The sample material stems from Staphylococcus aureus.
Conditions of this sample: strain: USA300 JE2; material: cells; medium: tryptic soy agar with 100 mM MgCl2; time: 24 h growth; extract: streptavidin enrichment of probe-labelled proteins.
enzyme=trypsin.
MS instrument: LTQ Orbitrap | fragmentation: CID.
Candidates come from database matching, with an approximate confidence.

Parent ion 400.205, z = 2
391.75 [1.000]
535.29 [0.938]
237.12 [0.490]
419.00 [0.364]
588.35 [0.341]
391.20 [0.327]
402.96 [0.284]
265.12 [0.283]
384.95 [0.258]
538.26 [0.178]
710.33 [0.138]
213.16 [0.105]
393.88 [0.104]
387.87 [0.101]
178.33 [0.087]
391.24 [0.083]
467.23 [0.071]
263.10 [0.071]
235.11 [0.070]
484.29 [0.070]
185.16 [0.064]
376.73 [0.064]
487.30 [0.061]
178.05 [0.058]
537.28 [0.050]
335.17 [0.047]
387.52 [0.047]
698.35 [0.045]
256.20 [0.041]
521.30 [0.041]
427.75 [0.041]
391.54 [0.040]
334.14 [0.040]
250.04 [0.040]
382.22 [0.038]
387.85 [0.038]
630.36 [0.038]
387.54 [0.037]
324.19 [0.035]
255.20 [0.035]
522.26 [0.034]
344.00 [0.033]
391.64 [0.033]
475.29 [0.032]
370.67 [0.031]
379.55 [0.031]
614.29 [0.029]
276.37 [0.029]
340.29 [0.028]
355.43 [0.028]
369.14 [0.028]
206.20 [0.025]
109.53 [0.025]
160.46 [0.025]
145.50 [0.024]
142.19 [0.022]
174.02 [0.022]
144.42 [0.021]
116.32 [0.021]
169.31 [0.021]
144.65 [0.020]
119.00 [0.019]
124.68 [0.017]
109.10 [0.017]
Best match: TYSLGMK, 80%
Precursor neutral mass: 798.395 Da
Matched peaks: a2 (237.12); b2 (265.12); b3-H2O (334.14); y3 (335.17); precursor-H2O^2 (391.20); b5 (522.26); y5 (535.29); y6 (698.35)